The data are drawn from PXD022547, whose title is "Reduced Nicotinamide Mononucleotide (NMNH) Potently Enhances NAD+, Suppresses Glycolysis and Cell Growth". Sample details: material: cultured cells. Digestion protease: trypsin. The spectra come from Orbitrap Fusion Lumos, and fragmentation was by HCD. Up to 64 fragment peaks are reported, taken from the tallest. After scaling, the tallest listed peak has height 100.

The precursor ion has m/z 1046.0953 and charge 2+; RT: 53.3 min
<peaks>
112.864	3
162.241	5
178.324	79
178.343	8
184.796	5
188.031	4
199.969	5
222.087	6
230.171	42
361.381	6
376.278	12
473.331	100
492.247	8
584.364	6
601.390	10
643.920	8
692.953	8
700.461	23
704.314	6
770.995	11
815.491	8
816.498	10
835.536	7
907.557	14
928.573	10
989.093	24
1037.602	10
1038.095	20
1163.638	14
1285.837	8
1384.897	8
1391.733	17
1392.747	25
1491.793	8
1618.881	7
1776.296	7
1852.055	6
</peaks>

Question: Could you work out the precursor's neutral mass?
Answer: Neutral mass = 2 × (m/z − 1.00728) = 2090.176 Da.

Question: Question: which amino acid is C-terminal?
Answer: Lysine, K.

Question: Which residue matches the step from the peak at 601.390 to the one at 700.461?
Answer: Measured gap 99.071 versus residue mass 99.068: a match to valine (V).

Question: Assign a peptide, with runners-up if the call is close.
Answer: DYSGQGVVK(tmt)LDVQPK(tmt)
Confidence: secure

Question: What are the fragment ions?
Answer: y1 at 376.278, y2 at 473.331, y3 at 601.390, y4 at 700.461, y5 at 815.491, y6 at 928.573, y7 at 1285.837, y8 at 1384.897, y8^2+ at 692.953, y10^2+ at 770.995, b9 at 1163.638, b11 at 1391.733, b13 at 1618.881, y3-NH3 at 584.364, parent-NH3^2+ at 1037.602, cleaved tag at 230.171, parent-NH3^2+ isotope at 1038.095, b11 isotope at 1392.747

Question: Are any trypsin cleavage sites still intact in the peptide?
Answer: 1 left uncut: after K9.

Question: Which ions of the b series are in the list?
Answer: b9, b11 and b13.

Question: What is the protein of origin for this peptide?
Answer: WD repeat-containing protein 1 (WDR1, O75083), residues 397 to 411.